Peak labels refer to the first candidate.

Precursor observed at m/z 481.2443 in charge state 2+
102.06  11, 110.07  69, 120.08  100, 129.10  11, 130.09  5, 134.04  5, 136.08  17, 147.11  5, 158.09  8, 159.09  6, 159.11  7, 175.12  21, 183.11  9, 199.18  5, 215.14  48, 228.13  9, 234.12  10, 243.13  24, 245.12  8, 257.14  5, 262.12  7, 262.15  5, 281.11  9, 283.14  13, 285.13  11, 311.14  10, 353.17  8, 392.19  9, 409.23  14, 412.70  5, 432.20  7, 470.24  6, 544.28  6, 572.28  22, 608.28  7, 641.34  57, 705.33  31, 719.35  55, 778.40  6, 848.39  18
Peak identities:
175.12 y1 +R
262.15 y2 +S
572.28 y4 +YF
719.35 y5 +F
848.39 y6 +E
243.13 b2 +LE
158.09 y1-NH3
245.12 y2-NH3
392.19 y3-NH3
215.14 a2
283.14 internal FY-CO
311.14 internal FY
102.06 immonium E
120.08 immonium F
136.08 immonium Y
Candidate peptides: {"LEFYFSR": "99%"}
Calculated monoisotopic mass: 960.4705 Da; Error: +3.7 ppm; Intensity explained: 54%; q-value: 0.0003; Measured neutral mass: 960.474 Da

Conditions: Biological source: Drosophila melanogaster. Protein cleavage by trypsin. The peptide ions were fragmented by HCD; the mass spectrometer was Q Exactive.